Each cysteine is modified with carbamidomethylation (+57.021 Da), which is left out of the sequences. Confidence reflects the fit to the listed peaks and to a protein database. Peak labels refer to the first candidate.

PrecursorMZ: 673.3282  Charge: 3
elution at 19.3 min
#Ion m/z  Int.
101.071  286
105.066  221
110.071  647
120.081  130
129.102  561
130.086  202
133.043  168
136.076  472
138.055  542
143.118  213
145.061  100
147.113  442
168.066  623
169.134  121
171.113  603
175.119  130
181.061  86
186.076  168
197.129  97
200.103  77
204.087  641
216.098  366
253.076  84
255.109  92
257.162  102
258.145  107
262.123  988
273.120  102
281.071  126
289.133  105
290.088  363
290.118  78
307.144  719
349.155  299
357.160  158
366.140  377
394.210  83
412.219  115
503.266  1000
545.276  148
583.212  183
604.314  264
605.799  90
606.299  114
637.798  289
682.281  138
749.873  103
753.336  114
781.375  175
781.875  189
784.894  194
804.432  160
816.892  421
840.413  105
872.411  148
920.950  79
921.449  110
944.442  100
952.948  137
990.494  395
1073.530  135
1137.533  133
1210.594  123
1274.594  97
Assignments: {"147.113": "y1", "307.144": "y2", "503.266": "y4", "604.314": "y5", "804.432": "y7", "990.494": "y9", "1137.533": "y10", "1274.594": "y11", "637.798": "y11^2", "781.375": "y14^2", "816.892": "y15^2", "952.948": "y18^2", "171.113": "b2", "258.145": "b3", "129.102": "y1-H2O", "130.086": "y1-NH3", "289.133": "y2-H2O", "290.118": "y2-NH3", "394.210": "y7-NH3^2", "1073.530": "y10-CH4SO", "1210.594": "y11-CH4SO", "605.799": "y11-CH4SO^2", "784.894": "y15-CH4SO^2", "872.411": "y16-NH3^2", "920.950": "y18-CH4SO^2", "944.442": "y18-NH3^2", "143.118": "a2", "145.061": "int GS", "169.134": "int PV-CO", "197.129": "int PV", "200.103": "int QA", "216.098": "int SQ", "255.109": "int GSQ-H2O", "273.120": "int GSQ", "357.160": "int PVC", "101.071": "immonium Q", "110.071": "immonium H", "133.043": "immonium C(cam)", "606.299": "y11-CH4SO^2 13C", "781.875": "y14^2 13C", "921.449": "y18-CH4SO^2 13C"}
Interpretation: LGSQATSVHM(ox)GESLTPVCK
Assignment confidence: 99%
Explained intensity: 61% | Cleavages seen: 13 of 18 | From protein: Vascular endothelial growth factor receptor 2 (Kdr, P35918) | Observed mass: 2016.963 Da | Stretches of unproven order: T6-V8, G11-E12, S13-L14, P16-V17

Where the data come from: The sample was taken from Mus musculus. Recorded for this sample: material: blood plasma. Proteolytic enzyme: trypsin. The spectra were recorded with HCD fragmentation.